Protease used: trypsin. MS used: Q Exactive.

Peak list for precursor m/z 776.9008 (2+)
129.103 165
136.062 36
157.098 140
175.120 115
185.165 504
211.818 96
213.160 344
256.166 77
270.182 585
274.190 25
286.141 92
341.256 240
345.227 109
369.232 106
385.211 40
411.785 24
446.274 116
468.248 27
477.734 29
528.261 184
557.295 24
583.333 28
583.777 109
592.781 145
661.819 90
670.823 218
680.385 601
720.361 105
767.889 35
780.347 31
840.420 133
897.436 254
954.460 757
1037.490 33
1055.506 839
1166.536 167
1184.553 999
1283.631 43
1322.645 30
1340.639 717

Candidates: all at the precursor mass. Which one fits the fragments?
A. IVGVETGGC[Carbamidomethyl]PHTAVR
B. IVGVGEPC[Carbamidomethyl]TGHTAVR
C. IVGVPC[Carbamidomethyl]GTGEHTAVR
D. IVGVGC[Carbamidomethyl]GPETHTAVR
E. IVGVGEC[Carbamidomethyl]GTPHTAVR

A
Matched b and y ions by option: 20 for A, 13 for B, 13 for C, 13 for D and 14 for E.

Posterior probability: 0.99
Interpreted peaks: 129.103: internal VG-CO | 157.098: internal VG | 175.120: y(1) | 185.165: a(2) | 213.160: b(2) | 256.166: internal VGV | 270.182: b(3) | 274.190: y(2) | 286.141: internal GVE | 345.227: y(3) | 385.211: internal VGVE | 446.274: y(4) | 477.734: y(9)^2 | 528.261: y(10)^2 | 583.333: y(5) | 583.777: y(11)-H2O^2 | 592.781: y(11)^2 | 661.819: y(13)-H2O^2 | 670.823: y(13)^2 | 680.385: y(6) | 720.361: y(14)^2 | 767.889: precursor-H2O^2 | 840.420: y(7) | 897.436: y(8) | 954.460: y(9) | 1037.490: y(10)-H2O | 1055.506: y(10) | 1166.536: y(11)-H2O | 1184.553: y(11) | 1283.631: y(12) | 1322.645: y(13)-H2O | 1340.639: y(13)